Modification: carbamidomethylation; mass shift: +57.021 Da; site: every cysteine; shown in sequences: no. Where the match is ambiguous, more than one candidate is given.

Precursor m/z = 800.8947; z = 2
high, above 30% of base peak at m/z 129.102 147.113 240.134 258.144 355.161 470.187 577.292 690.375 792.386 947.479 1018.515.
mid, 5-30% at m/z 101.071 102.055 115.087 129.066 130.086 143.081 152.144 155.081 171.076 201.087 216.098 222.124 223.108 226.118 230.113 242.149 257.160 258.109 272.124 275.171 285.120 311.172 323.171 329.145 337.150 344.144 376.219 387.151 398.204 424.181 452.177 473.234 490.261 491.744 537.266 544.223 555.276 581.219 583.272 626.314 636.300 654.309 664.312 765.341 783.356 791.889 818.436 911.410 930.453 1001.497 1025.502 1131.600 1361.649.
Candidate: [Gln->pyro-Glu]-QKDDLAEQLSNTQK - 99%
Modified residues: cyclisation to pyroglutamate on the N-terminus
Calculated monoisotopic mass: 1599.7740 Da
Backbone bonds with an ion: 12 of 13
Assignments: 129.102 [y1-H2O]; 470.187 [b4]; 240.134 [b2]; 1018.515 [y9]; 792.386 [prec-NH3^2+]; 355.161 [b3]; 577.292 [y5]; 947.479 [y8]; 258.144 [y2-NH3]; 690.375 [y6]; 147.113 [y1]; 555.276 [a5]; 818.436 [y7]; 101.071 [imm Q]; 337.150 [b3-H2O]; 376.219 [y3]; 583.272 [b5]; 654.309 [b6]; 791.889 [prec-H2O^2+]; 452.177 [b4-H2O]; 130.086 [y1-NH3]; 257.160 [y2-H2O]; 783.356 [b7]; 1131.600 [y10]; 490.261 [y4]; 626.314 [a6]; 230.113 [internal TQ]; 222.124 [b2-H2O]; 344.144 [internal DDL]; 201.087 [internal AE]; 636.300 [b6-H2O]; 911.410 [b8]; 258.109 [internal EQ]; 275.171 [y2]; 1001.497 [y9-NH3]; 765.341 [b7-H2O]; 930.453 [y8-NH3]; 216.098 [internal NT]; 1361.649 [y12]; 223.108 [b2-NH3]; 329.145 [internal AEQ]; 242.149 [internal QL]; 473.234 [y4-NH3]; 102.055 [imm E]

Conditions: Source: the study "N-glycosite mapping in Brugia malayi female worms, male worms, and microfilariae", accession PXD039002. Sample from Brugia malayi. Sample conditions: material: whole worms; time: adult male; treatment: PNGase F deglycosylation in 18O water; extract: total tryptic peptides (no enrichment). Cleaved with trypsin. Acquisition instrument: Q Exactive.